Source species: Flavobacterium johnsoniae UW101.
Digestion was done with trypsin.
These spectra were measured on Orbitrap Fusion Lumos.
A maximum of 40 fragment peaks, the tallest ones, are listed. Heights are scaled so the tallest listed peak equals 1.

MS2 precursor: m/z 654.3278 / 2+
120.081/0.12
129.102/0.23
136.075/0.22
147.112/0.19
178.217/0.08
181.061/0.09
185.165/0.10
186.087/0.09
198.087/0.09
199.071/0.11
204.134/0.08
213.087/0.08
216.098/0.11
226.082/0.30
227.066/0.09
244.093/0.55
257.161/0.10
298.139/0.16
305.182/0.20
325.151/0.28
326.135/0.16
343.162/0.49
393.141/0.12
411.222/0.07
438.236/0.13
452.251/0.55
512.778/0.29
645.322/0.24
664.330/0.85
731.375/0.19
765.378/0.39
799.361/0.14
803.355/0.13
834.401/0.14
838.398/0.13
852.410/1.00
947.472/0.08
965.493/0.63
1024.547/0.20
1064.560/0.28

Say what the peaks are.
y1 +K = 147.112; y3 +GT = 305.182; y4 +F = 452.251; y6 +PD = 664.330; y7 +T = 765.378; y8 +S = 852.410; y9 +L = 965.493; y10 +V = 1064.560; b2 +QD = 244.093; b3 +V = 343.162; y1-H2O = 129.102; y8-H2O = 834.401; b2-H2O = 226.082; b2-NH3 = 227.066; b3-H2O = 325.151; b3-NH3 = 326.135; b4-H2O = 438.236; b8-H2O = 838.398; a2 = 216.098; parent-H2O++ = 645.322; internal-PD = 213.087; imm. F = 120.081

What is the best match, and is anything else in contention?
  QDVLSTPDFGTK, probability 99%

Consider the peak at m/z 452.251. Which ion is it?
m/z 452.251 is assigned as y4, that is, the last 4 residues (FGTK), charge 1+.

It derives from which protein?
Endonuclease/exonuclease/phosphatase (Fjoh_0074, A5FNW0), residues 1036 to 1047.

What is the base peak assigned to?
m/z 852.410: y8, the last 8 residues (STPDFGTK), charge 1+.